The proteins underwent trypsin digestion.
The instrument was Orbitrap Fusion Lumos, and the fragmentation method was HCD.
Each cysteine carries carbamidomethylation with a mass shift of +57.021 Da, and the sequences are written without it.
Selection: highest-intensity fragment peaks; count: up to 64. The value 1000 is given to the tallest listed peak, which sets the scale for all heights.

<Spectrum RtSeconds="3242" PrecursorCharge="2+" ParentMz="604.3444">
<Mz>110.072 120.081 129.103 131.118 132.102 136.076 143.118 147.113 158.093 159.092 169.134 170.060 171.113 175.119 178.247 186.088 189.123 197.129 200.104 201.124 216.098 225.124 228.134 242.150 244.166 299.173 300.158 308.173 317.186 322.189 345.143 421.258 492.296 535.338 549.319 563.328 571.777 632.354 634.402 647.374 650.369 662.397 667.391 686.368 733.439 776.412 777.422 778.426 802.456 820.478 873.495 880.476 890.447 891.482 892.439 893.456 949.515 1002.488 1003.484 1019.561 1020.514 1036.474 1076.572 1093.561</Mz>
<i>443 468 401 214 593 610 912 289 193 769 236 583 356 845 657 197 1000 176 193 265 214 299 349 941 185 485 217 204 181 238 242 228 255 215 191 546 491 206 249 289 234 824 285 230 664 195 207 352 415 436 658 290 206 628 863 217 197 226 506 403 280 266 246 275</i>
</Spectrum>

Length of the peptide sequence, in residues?
Peptide length = 12 residues.

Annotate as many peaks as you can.
  132.10 y1
  189.12 y2
  317.19 y3
  242.15 b2
  563.33 b5
  662.40 b6
  733.44 b7
  820.48 b8
  1019.56 b10
  1076.57 b11
  171.11 y2-H2O
  299.17 y3-H2O
  300.16 y3-NH3
  949.52 y10-NH3
  225.12 b2-NH3
  802.46 b8-H2O
  873.50 b9-H2O
  535.34 a5
  634.40 a6
  308.17 AHV internal
  322.19 LAH internal
  421.26 LAHV internal
  110.07 immonium H

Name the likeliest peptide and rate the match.
IQLAHVASAQGL
P(correct): 0.98

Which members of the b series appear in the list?
b2, b5, b6, b7, b8, b10 and b11.

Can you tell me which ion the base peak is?
What appears at m/z 189.123 is y2, namely the last 2 residues (GL), charge 1+.